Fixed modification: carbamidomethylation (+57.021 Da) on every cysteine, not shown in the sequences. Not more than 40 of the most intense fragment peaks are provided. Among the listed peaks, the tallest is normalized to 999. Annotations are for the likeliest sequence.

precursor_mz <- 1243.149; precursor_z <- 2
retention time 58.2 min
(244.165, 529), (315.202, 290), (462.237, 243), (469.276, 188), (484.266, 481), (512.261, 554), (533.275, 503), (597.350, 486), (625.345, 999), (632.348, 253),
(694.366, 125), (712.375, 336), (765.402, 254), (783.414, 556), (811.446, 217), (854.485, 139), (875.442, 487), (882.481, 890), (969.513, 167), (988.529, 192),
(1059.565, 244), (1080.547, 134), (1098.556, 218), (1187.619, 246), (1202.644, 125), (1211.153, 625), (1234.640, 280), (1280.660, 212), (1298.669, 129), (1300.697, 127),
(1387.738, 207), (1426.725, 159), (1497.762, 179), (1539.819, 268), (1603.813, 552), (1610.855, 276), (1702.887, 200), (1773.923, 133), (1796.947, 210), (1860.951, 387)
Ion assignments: 244.165 [y2 +PK], 315.202 [y3 +A], 462.237 [y4 +M(ox)], 533.275 [y5 +A], 632.348 [y6 +V], 875.442 [y8 +GW], 988.529 [y9 +L], 1059.565 [y10 +A], 1187.619 [y11 +Q], 1300.697 [y12 +I], 1387.738 [y13 +S], 694.366 [y13++], 1603.813 [y15 +SE], 1702.887 [y16 +V], 1773.923 [y17 +A], 1860.951 [y18 +S], 512.261 [b4], 625.345 [b5 +L], 712.375 [b6 +S], 783.414 [b7 +A], 882.481 [b8 +V], 969.513 [b9 +S], 1098.556 [b10 +E], 1298.669 [b12 +SI], 1426.725 [b13 +Q], 1497.762 [b14 +A], 1610.855 [b15 +L], 469.276 [y5-CH4SO], 811.446 [y8-CH4SO], 1539.819 [y15-CH4SO], 1796.947 [y18-CH4SO], 765.402 [b7-H2O], 1080.547 [b10-H2O], 1280.660 [b12-H2O], 484.266 [a4], 597.350 [a5], 854.485 [a8], 1211.153 [precursor-CH4SO++], 1234.640 [precursor-NH3++]
Candidates:
* LFNHLSAVSESIQALGWVAM(ox)APK | 99%
Elemental formula: C113H177N29O32S; Calculated mass: 2484.2835 Da; Share of listed intensity explained: 99%; Bonds covered: 17 of 22; Protein match: Adenylyl cyclase-associated protein 1 (CAP1, Q01518); Organism: Homo sapiens; Stretches of unproven order: L1-H4, G16-W17, P22-K23

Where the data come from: Organism: Homo sapiens. Peptides were produced with trypsin as the protease. Fragmentation was done with HCD.